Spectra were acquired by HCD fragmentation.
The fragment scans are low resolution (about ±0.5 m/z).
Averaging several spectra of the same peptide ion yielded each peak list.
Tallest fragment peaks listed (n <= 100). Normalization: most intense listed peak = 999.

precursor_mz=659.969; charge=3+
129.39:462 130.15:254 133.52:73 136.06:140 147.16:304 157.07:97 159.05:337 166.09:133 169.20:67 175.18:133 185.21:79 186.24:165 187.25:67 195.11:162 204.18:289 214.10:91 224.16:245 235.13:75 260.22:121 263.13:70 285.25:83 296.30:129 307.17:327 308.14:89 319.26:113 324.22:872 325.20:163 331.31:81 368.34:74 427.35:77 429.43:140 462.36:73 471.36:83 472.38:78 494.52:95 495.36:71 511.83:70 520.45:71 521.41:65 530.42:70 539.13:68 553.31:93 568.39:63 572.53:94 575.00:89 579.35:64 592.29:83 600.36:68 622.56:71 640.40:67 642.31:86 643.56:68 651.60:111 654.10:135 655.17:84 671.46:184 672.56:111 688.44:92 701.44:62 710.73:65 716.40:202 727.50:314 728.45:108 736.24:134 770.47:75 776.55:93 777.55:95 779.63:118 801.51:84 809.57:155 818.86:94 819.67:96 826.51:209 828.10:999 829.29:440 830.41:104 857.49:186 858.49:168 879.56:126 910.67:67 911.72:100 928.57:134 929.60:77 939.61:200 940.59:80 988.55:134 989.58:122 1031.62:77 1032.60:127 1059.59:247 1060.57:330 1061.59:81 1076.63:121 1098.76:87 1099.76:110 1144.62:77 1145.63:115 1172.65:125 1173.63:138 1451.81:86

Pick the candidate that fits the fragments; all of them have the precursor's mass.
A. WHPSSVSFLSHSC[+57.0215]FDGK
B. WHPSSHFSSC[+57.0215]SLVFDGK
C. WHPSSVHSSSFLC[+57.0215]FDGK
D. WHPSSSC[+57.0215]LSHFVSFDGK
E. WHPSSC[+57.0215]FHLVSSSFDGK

E, peptide WHPSSC[+57.0215]FHLVSSSFDGK.

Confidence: secure
Assigned peaks: 147.16 is y1 +K | 204.18 is y2 +G | 319.26 is y3 +D | 553.31 is y5 +SF | 640.40 is y6 +S | 727.50 is y7 +S | 826.51 is y8 +V | 939.61 is y9 +L | 1076.63 is y10 +H | 539.13 is y10 2+ | 736.24 is y13 2+ +SC[+57.0215]F | 779.63 is y14 2+ +S | 828.10 is y15 2+ +P | 324.22 is b2 +WH | 520.45 is b8 2+ | 186.24 is y2-H2O | 1059.59 is y10-NH3 | 770.47 is y14-H2O 2+ | 296.30 is a2 | 654.10 is prec-H2O 3+ | 159.05 is imm(W) | 728.45 is y7 isotope | 940.59 is y9 isotope